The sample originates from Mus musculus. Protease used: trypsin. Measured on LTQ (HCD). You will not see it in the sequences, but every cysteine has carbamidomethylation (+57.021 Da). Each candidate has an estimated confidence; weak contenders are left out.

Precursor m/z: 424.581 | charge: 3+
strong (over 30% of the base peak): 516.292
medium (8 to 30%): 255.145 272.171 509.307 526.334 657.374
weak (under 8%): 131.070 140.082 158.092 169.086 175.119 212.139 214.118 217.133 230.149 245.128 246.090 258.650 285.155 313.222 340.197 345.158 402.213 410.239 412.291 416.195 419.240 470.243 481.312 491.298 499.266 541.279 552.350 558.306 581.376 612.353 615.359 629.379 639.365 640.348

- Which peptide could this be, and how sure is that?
  KLAVNMVPFPR
Probability correct: 0.99

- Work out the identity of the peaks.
  158.092 [y_1-NH3], 175.119 [y_1], 214.118 [int(VN)], 217.133 [int(PF-CO)], 245.128 [int(PF)], 246.090 [int(NM)], 255.145 [y_2-NH3], 258.650 [y_4++], 272.171 [y_2], 285.155 [int(AVN)], 313.222 [b_3], 345.158 [int(VNM)], 402.213 [y_3-NH3], 412.291 [b_4], 416.195 [int(AVNM)], 419.240 [y_3], 499.266 [y_4-NH3], 509.307 [b_5-NH3], 516.292 [y_4], 526.334 [b_5], 615.359 [y_5], 629.379 [a_6], 639.365 [b_6-H2O], 640.348 [b_6-NH3], 657.374 [b_6]

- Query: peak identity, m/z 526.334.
  Assignment for m/z 526.334: b_5, i.e. the first 5 residues (KLAVN), charge 1+.

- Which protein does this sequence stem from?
  Tubulin beta-3 chain (Tubb3, Q9ERD7), residues 252 to 262; the same sequence is also encoded elsewhere (other genes: 7).

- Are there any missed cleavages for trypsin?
  The missed-cleavage count is 1, with no cut after K1.

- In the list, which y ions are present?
  y1, y2, y3, y4 and y5.